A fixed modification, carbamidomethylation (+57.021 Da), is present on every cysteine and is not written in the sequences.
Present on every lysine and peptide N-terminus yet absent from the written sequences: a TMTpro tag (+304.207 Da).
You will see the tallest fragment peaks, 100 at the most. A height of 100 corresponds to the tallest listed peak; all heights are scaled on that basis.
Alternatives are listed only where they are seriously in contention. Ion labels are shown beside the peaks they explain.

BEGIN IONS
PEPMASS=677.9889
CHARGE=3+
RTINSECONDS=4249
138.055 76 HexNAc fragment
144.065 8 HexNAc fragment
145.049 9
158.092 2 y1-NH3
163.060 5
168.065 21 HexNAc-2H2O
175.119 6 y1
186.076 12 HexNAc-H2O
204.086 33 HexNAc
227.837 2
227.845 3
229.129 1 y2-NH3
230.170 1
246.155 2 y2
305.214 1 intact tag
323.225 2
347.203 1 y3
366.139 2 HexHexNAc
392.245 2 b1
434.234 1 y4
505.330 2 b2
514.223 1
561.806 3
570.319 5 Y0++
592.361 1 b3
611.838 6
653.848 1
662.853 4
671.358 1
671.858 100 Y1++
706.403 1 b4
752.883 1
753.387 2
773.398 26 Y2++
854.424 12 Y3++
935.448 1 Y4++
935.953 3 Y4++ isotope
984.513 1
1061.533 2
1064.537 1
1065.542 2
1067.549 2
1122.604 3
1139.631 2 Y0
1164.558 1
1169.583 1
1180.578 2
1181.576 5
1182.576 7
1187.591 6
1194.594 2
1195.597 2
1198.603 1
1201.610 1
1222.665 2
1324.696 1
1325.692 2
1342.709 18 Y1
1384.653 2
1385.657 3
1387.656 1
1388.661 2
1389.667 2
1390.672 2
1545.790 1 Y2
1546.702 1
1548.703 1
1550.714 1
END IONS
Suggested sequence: SLSN(+892.32)STAR (90%)
Error: +0.5 ppm | Share of listed intensity explained: 77% | From protein: Serpin H1 (SERPINH1, P50454) | Taxon: Homo sapiens | Precursor neutral mass: 2030.945 Da

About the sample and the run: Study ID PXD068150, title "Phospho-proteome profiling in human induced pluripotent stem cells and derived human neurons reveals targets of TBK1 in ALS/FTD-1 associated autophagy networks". The biological material was derived from Homo sapiens. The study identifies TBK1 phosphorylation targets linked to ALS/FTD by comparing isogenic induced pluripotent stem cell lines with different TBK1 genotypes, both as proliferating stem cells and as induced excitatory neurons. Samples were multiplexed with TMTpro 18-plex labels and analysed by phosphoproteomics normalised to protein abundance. Proteolysis: trypsin. Precursors were fragmented using HCD.